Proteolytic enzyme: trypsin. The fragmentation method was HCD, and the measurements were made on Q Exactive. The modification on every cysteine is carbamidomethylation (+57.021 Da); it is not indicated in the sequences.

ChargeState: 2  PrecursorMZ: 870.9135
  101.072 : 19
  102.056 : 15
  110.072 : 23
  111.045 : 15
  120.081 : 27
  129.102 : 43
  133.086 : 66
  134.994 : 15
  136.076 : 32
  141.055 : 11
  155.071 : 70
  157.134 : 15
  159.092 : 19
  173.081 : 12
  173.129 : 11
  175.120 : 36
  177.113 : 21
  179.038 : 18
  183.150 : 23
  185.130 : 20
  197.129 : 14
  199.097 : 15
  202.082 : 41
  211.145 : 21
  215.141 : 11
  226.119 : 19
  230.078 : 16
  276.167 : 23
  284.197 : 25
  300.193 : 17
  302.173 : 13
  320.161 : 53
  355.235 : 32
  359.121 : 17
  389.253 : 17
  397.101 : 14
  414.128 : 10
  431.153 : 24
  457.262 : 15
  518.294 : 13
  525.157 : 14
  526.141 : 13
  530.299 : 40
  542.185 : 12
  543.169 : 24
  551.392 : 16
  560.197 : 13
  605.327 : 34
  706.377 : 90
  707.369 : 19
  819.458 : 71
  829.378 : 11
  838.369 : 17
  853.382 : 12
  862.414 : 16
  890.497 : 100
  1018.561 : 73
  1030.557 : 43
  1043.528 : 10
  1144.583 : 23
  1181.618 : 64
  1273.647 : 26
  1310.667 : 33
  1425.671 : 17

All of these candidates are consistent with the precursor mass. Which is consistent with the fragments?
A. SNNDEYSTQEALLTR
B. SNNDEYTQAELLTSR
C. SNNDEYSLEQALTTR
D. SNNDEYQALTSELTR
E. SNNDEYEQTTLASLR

The answer is D. Number of matched b and y ions: 10 for A, 8 for B, 9 for C, 15 for D and 8 for E.

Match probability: 99%
Ions assigned:
101.072 Imm-Q
102.056 Imm-E
136.076 Imm-Y
157.134 AL-CO internal
175.120 y1
185.130 AL internal
197.129 LT-H2O internal
202.082 b2
215.141 LT internal
230.078 ND internal
276.167 y2
302.173 LTS internal
359.121 NDE internal
389.253 y3
414.128 b4-NH3
431.153 b4
518.294 y4
542.185 b5-H2O
543.169 b5-NH3
560.197 b5
605.327 y5
706.377 y6
819.458 y7
890.497 y8
1018.561 y9
1181.618 y10
1310.667 y11
1425.671 y12